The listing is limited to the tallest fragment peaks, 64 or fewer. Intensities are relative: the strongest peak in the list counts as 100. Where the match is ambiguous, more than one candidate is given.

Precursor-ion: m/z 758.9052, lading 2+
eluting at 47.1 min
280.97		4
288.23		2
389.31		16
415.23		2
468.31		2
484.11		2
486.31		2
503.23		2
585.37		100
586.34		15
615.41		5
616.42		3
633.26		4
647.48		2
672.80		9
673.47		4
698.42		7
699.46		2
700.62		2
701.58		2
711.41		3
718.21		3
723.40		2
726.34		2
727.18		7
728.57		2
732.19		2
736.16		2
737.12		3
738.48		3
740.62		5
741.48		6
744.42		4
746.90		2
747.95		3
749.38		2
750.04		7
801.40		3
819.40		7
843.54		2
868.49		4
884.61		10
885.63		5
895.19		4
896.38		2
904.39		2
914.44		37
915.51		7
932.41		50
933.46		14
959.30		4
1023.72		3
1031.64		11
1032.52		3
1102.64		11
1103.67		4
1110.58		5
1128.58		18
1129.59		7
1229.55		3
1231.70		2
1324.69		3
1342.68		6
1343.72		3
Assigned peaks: 288.23: y2 +IR, 389.31: y3 +T, 585.37: y5 +PV, 698.42: y6 +L, 884.61: y8 +EG, 1031.64: y9 +M(+15.99), 1102.64: y10 +A, 1231.70: y11 +E, 672.80: y12^2 +L, 415.23: b4, 486.31: b5 +A, 633.26: b6 +M(+15.99), 819.40: b8 +EG, 932.41: b9 +L, 1128.58: b11 +PV, 1229.55: b12 +T, 1342.68: b13 +I, 738.48: y7-NH3, 468.31: b5-H2O, 615.41: b6-H2O, 744.42: b7-H2O, 801.40: b8-H2O, 914.44: b9-H2O, 1110.58: b11-H2O, 1324.69: b13-H2O, 750.04: precursor-H2O^2, 586.34: y5 M+1, 699.46: y6 M+1, 885.63: y8 M+1, 915.51: b9-H2O M+1, 933.46: b9 M+1, 1032.52: y9 M+1, 1103.67: y10 M+1, 1129.59: b11 M+1, 1343.72: b13 M+1
First choice: ATLEAM(+15.99)EGLPVTIR
Posterior probability: 99%
Precursor mass error: -0.5 ppm | Precursor neutral mass: 1515.796 Da

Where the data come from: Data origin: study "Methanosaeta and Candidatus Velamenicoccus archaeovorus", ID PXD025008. The digestion used trypsin. Peptides were fragmented with CID and the spectra were recorded on LTQ Orbitrap Velos. MS2 resolution: low (0.5 m/z tolerance).